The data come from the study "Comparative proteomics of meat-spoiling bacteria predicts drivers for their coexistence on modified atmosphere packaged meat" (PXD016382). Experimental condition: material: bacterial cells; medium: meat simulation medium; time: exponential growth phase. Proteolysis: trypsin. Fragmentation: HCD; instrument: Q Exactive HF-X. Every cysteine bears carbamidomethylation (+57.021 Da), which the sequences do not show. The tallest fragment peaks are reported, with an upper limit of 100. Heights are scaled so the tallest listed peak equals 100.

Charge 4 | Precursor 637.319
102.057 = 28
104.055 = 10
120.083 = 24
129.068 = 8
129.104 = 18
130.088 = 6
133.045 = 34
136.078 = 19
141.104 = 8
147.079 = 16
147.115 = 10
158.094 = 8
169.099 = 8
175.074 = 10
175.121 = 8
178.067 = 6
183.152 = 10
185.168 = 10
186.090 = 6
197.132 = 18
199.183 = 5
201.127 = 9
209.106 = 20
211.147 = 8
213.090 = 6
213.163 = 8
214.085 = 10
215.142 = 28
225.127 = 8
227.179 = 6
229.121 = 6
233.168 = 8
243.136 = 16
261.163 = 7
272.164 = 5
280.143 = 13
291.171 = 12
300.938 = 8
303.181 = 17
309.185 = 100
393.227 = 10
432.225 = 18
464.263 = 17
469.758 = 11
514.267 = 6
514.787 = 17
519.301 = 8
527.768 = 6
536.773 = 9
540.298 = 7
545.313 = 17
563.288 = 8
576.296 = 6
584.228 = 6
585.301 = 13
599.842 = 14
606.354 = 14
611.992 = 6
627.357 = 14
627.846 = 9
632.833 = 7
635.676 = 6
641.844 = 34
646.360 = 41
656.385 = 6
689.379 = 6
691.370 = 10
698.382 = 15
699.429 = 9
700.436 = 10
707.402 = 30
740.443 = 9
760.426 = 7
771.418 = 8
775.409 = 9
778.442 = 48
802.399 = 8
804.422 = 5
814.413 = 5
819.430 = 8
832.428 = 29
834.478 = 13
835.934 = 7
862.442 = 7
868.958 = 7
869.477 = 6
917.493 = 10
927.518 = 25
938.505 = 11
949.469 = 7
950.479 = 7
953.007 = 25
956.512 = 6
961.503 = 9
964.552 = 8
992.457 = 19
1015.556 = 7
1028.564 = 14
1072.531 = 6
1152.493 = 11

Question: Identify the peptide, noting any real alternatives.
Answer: AHAIFKNGMTPIICCGETLEQR (0.90)

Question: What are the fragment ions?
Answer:
646.360: y5
133.045: immonium C(cam)
832.428: y7
102.057: immonium E
120.083: immonium F
209.106: b2
992.457: y8
432.225: y3
545.313: y4
303.181: y2
280.143: b3
585.301: y20(4+)
1152.493: y9
393.227: b4
104.055: immonium M
775.409: y6
175.121: y1
158.094: y1-NH3
632.833: b12-NH3(2+)
540.298: b5
527.768: b10-NH3(2+)
576.296: b11-NH3(2+)
689.379: b13-NH3(2+)
814.413: y7-H2O
Looks chimeric with: KMNVLLMEEQTDALSGK [z=3] - y1 147.115, y3 291.171, y7 691.370, b6 699.429, y8 819.430